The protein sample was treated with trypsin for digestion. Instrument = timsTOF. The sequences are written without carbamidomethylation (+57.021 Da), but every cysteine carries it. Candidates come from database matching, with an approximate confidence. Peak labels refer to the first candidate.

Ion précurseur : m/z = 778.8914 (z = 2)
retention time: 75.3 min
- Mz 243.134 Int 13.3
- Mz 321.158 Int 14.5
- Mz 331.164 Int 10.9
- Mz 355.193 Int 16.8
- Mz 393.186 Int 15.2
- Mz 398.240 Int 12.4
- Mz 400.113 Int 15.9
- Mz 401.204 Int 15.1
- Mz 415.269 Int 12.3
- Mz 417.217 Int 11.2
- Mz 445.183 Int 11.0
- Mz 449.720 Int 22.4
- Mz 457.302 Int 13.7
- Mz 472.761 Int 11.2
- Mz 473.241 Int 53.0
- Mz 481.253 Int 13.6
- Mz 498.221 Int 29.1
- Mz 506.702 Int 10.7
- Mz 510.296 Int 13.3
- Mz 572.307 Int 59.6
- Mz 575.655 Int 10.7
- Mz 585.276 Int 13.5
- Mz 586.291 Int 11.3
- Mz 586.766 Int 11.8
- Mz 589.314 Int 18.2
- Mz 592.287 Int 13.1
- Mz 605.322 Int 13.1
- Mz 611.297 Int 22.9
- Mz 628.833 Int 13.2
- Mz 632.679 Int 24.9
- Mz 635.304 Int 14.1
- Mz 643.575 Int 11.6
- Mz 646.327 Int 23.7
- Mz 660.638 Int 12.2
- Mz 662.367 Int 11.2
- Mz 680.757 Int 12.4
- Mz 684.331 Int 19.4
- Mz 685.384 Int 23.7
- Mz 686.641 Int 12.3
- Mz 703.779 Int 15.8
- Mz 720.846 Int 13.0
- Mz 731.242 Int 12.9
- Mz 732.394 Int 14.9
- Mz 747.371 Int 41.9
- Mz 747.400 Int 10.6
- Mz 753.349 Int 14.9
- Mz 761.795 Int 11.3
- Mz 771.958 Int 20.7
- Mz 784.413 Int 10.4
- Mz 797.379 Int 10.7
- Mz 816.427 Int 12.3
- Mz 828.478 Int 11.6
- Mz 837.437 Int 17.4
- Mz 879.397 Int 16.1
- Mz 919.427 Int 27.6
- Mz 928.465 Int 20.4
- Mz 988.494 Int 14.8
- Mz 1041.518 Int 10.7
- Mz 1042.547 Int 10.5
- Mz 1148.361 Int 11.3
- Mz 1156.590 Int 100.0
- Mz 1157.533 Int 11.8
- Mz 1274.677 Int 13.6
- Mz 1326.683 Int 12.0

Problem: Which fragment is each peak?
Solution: y3 (473.241) | y4 (572.307) | y5 (685.384) | y7 (928.465) | y9 (1156.590) | y11 (1326.683) | b4 (401.204) | b5-H2O (498.221) | b6-H2O (611.297)

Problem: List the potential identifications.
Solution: ETGIDLENIVYYK
Confidence: 99%

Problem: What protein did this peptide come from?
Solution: [F-actin]-monooxygenase MICAL2 (MICAL2, F1MF74), residues 281 to 293.

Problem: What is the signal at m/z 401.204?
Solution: m/z 401.204, ion b4, the first 4 residues (ETGI), charge 1+.